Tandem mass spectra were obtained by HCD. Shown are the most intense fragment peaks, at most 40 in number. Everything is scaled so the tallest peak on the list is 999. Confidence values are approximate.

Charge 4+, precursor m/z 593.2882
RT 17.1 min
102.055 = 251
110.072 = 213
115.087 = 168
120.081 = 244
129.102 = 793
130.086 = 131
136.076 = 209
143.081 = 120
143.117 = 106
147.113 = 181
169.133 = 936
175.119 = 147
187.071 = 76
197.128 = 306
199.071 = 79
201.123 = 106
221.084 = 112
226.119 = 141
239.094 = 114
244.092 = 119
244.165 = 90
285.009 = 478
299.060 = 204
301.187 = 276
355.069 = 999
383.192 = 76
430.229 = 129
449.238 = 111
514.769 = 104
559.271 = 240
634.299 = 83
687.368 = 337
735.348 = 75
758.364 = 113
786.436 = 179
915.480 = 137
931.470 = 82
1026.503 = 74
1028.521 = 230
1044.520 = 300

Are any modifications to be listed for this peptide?
Negative.

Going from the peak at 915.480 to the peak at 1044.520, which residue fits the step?
A gap of 129.040 fits glutamate (E), residue mass 129.043.

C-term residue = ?
It is lysine (K).

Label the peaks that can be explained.
- a2, 169.133
- y1-H2O, 129.102
- y6, 687.368
- b2, 197.128
- y9, 1044.520
- y3, 301.187
- imm E, 102.055
- y5, 559.271
- y1, 147.113
- y7, 786.436
- y8, 915.480
- y1-NH3, 130.086
- y4, 430.229
- internal EN, 244.092
- y13^2, 758.364
- y8-H2O^2, 449.238
- y2, 244.165
- internal AD, 187.071
- b4, 383.192
- y9-H2O, 1026.503

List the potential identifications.
PVADTENKENEVEEVKEEGPK [confident]

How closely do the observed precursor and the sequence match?
Theoretical m/z = 593.2881, thus error = +0.1 ppm.

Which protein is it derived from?
SERPINE1 mRNA-binding protein 1 (SERBP1, Q8NC51), residues 266 to 286.

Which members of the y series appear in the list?
y1, y2, y3, y4, y5, y6, y7, y8, y9 and y13.

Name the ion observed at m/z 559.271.
Identity of m/z 559.271: y5 - the last 5 residues (EEGPK), charge 1+.